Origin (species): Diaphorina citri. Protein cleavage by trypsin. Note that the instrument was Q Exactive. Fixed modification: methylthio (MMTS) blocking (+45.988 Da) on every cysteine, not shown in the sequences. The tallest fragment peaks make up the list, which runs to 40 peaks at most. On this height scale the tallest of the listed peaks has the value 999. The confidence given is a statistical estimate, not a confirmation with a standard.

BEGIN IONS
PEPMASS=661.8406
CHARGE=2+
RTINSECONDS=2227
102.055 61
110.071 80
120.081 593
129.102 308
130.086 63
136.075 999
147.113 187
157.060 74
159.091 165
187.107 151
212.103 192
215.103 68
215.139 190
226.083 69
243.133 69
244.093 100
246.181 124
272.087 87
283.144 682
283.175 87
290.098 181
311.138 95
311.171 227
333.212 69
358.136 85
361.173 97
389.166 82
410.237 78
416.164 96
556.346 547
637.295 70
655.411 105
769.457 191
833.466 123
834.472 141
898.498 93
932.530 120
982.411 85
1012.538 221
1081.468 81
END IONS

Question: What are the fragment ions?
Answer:
imm. E	102.055
imm. F	120.081
y1-H2O	129.102
y1-NH3	130.086
imm. Y	136.075
y1	147.113
int(PN)	212.103
int(NE-H2O)	226.083
int(NE)	244.093
y2	246.181
a2	283.144
b2	311.138
int(NVP)	311.171
int(NEN)	358.136
int(VPNV)	410.237
y5	556.346
y6	655.411
y7	769.457
y8	898.498
y9	1012.538

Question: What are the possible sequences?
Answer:
#1 YFNENVPNVVK 99%